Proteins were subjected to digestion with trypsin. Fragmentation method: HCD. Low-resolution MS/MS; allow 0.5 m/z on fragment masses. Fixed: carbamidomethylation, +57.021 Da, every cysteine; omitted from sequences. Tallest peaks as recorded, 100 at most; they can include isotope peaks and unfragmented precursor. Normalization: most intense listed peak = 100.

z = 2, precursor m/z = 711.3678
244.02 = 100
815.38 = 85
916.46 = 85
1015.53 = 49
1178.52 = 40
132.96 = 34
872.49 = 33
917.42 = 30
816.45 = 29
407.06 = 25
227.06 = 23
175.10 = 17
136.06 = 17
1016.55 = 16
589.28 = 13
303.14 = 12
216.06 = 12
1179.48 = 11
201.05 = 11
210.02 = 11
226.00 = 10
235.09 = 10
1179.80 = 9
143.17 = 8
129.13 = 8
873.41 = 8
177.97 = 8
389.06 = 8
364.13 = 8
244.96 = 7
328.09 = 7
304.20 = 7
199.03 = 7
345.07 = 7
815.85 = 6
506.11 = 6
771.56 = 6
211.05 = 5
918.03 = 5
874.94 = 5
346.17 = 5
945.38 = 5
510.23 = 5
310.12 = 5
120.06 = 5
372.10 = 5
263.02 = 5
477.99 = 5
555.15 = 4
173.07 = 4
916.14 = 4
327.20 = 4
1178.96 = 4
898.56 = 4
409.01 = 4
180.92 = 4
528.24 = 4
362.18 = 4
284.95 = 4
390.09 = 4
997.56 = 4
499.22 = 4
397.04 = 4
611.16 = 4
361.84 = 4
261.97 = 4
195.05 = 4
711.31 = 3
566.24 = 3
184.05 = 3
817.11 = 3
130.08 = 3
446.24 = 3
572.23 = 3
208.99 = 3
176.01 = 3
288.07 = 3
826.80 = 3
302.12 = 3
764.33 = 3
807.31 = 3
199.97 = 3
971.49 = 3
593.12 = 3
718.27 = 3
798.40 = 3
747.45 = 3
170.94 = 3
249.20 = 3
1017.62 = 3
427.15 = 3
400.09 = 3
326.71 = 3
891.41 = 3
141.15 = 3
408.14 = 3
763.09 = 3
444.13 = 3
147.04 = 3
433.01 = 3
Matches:
1. DQYVTPETVTIR | 0.99
Modifications: none
Matched intensity: 54%
Measured neutral mass: 1420.721 Da
Order not shown by the fragments: D1-Q2, T8-T10
Fragment ions: Y immonium 136.06, y1+ 175.10, a2+ 216.06, b2-H2O+ 226.00, b2-NH3+ 227.06, b2+ 244.02, y2+ 288.07, b3+ 407.06, b4+ 506.11, y5-NH3+ 572.23, y5+ 589.28, y6+ 718.27, y7-NH3+ 798.40, y7+ 815.38, y8+ 916.46, y8+ isotope 917.42, y9-H2O+ 997.56, y9+ 1015.53, y9+ isotope 1016.55, y10+ 1178.52